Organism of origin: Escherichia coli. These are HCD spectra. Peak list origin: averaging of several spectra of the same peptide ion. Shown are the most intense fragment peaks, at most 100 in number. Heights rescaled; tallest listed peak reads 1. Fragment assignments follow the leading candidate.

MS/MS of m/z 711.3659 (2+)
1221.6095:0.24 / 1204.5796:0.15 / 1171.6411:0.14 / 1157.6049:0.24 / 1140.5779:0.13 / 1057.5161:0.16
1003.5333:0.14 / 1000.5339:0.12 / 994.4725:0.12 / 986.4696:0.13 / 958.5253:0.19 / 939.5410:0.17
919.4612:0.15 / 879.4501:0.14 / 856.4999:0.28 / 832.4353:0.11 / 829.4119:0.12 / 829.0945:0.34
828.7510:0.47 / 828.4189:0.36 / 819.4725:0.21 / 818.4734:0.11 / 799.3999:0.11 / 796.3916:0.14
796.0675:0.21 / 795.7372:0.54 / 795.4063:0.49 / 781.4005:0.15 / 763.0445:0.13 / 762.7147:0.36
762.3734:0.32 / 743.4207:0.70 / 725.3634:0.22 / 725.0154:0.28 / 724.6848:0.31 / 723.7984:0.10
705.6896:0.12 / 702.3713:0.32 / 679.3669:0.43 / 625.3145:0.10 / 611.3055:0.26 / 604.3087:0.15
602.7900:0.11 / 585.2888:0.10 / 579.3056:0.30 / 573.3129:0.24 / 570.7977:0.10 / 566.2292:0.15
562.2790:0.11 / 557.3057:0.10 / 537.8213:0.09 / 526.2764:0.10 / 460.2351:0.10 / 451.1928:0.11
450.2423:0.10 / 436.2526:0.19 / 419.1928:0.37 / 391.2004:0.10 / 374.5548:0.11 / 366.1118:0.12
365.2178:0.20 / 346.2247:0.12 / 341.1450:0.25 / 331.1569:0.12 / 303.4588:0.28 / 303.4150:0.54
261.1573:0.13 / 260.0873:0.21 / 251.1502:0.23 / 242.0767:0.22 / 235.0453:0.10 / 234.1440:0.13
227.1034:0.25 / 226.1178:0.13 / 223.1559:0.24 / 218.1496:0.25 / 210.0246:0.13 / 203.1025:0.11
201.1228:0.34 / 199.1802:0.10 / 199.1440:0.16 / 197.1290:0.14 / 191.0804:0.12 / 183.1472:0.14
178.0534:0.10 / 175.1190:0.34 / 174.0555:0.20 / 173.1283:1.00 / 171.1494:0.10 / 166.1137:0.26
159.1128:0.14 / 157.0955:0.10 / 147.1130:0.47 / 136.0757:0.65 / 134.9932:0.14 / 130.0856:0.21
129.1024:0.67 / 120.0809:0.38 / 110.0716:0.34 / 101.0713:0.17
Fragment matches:
147.1130,y1
218.1496,y2
365.2178,y3
436.2526,y4
573.3129,y5
743.4207,y7
856.4999,y8
1003.5333,y9
1221.6095,y10
611.3055,y10++
201.1228,b2
419.1928,b3
566.2292,b4
986.4696,b8
1057.5161,b9
1204.5796,b10
602.7900,b10++
129.1024,y1-H2O
130.0856,y1-NH3
939.5410,y9-CH4SO
1157.6049,y10-CH4SO
579.3056,y10-CH4SO++
1140.5779,b10-CH4SO
173.1283,a2
391.2004,a3
679.3669,parent-CH4SO++
702.3713,parent-H2O++
110.0716,immonium H
120.0809,immonium F
Top candidate: SIW(diox)M(ox)IGLHAFAK (99%)
Modified residues: dioxidation on W3 and oxidation on M4
Theoretical neutral mass: 1420.7173 Da
Backbone bonds with an ion: 9 of 11
Source protein: NADH-quinone oxidoreductase subunit I (nuoI, P0AFD6)
Species: Escherichia coli